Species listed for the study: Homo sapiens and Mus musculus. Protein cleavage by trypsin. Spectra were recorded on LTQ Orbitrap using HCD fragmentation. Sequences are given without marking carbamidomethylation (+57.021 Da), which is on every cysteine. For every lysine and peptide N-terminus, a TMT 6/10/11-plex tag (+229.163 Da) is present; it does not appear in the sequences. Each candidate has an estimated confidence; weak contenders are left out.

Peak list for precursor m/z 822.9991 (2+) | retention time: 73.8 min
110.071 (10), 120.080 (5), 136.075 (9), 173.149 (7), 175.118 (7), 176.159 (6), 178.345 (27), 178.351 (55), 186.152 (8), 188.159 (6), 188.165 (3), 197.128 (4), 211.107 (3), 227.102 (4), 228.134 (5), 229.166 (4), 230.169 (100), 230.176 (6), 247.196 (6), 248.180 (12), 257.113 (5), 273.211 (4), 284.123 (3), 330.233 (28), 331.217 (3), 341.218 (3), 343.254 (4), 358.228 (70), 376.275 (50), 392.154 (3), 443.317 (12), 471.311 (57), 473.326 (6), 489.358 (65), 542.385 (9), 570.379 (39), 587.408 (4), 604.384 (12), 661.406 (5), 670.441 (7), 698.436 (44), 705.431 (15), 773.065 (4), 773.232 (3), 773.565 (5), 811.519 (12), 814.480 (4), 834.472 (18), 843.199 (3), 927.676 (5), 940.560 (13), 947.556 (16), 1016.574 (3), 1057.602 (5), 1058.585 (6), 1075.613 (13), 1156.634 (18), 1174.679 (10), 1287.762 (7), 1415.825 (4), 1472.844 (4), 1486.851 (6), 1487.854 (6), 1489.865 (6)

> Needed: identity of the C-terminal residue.
Lysine (K)

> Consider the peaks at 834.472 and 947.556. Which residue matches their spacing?
Observed difference: 113.084. Matching residue: leucine or isoleucine (L/I). Residue mass: 113.084.

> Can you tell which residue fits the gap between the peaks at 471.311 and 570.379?
Gap: 99.068 | Match: valine (V) | Residue mass: 99.068

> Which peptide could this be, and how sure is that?
QLVQLETDLK (prob. 99%)

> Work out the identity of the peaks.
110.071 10 unassigned
120.080 5 unassigned
136.075 9 unassigned
173.149 7 unassigned
175.118 7 unassigned
176.159 6 unassigned
178.345 27 unassigned
178.351 55 unassigned
186.152 8 unassigned
188.159 6 unassigned
188.165 3 unassigned
197.128 4 unassigned
211.107 3 unassigned
227.102 4 unassigned
228.134 5 internal VQ
229.166 4 unassigned
230.169 100 whole tag
230.176 6 unassigned
247.196 6 unassigned
248.180 12 unassigned
257.113 5 unassigned
273.211 4 unassigned
284.123 3 unassigned
330.233 28 a1
331.217 3 unassigned
341.218 3 internal LVQ
343.254 4 unassigned
358.228 70 b1
376.275 50 y1
392.154 3 unassigned
443.317 12 a2
471.311 57 b2
473.326 6 unassigned
489.358 65 y2
542.385 9 a3
570.379 39 b3
587.408 4 unassigned
604.384 12 y3
661.406 5 unassigned
670.441 7 a4
698.436 44 b4
705.431 15 y4
773.065 4 unassigned
773.232 3 unassigned
773.565 5 unassigned
811.519 12 b5
814.480 4 prec-NH3^2+
834.472 18 y5
843.199 3 unassigned
927.676 5 unassigned
940.560 13 b6
947.556 16 y6
1016.574 3 unassigned
1057.602 5 y7-H2O
1058.585 6 y7-NH3
1075.613 13 y7
1156.634 18 b8
1174.679 10 y8
1287.762 7 y9
1415.825 4 unassigned
1472.844 4 unassigned
1486.851 6 unassigned
1487.854 6 unassigned
1489.865 6 unassigned

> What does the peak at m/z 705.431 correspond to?
The signal at m/z 705.431 corresponds to y4, namely the last 4 residues (TDLK), charge 1+.

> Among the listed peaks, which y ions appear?
y1, y2, y3, y4, y5, y6, y7, y8 and y9.